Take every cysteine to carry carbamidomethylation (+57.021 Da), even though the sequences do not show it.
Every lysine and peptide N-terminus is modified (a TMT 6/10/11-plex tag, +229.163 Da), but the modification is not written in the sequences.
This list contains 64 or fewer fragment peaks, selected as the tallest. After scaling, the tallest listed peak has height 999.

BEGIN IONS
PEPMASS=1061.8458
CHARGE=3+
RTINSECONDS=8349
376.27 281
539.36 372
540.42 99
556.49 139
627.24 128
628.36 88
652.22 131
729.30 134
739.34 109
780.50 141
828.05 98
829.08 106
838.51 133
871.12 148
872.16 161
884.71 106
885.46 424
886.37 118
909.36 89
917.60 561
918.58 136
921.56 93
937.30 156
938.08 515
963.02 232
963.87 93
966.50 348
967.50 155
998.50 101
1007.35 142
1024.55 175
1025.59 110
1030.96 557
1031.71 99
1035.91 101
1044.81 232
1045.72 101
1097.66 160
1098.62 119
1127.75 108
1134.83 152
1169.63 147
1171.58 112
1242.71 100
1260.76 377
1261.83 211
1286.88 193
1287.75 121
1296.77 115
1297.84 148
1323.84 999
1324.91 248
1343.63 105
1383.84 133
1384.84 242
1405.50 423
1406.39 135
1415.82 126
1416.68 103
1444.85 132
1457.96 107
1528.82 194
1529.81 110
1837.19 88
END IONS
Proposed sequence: FM(+15.99)NQSIMAQCAQLEDFDEQLYK (fairly high) / FMNQSIM(+15.99)AQCAQLEDFDEQLYK (very low)
Positional isomers that this scan does not fully resolve.
Formula: C133[13C]8H217N31[15N]2O44S3 | Protein's organism: Paratrimastix pyriformis | Residues the ladder does not order: F1-I6, A8-Q9, C10-A11, E14-D15, D17-E18, Q19-L20
Fragment matches, taking the likeliest candidate: {"376.27": "y(1)", "539.36": "y(2)", "780.50": "y(4)", "1024.55": "y(6)", "1171.58": "y(7)", "1415.82": "y(9)", "1528.82": "y(10)", "829.08": "y(11)++", "966.50": "b(6)", "1097.66": "b(7)", "1296.77": "b(9)", "540.42": "y(2) iso1", "967.50": "b(6) iso1", "1025.59": "y(6) iso1", "1098.62": "b(7) iso1", "1416.68": "y(9) iso1", "1529.81": "y(10) iso1"}

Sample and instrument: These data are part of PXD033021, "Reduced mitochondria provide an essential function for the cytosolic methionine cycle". The sample originates from Paratrimastix pyriformis. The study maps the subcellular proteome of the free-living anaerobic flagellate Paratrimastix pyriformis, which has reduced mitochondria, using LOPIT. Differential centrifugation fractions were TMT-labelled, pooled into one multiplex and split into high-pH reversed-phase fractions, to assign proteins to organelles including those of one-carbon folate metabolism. Recorded for this sample: material: cells; tmt channels: differential centrifugation subcellular fractions (LOPIT). Enzyme used for proteolysis: trypsin. The spectra come from Orbitrap Fusion, and fragmentation was by CID. Fragment tolerance: 0.5 m/z.